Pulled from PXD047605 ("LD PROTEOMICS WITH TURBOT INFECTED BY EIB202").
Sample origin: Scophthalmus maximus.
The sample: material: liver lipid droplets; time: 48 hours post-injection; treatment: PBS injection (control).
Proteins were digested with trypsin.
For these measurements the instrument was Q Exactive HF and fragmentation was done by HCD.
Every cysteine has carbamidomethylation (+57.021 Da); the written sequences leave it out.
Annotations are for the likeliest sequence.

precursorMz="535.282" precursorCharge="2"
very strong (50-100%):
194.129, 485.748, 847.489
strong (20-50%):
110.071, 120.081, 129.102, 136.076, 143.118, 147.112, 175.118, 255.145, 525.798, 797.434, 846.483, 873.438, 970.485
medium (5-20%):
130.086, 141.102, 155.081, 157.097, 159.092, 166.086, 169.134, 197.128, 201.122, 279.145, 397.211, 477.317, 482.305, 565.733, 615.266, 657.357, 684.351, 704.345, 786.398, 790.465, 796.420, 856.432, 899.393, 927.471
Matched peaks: 147.112 is y1; 397.211 is y3; 657.357 is y5; 786.398 is y6; 873.438 is y7; 970.485 is y8; 485.748 is y8++; 197.128 is b2; 129.102 is y1-H2O; 130.086 is y1-NH3; 169.134 is a2; 120.081 is immonium F; 136.076 is immonium Y
Leading candidate: VPSEFLSYK
Confidence in the match: very high
Elemental formula: C51H76N10O15
Bonds covered: 6 of 8
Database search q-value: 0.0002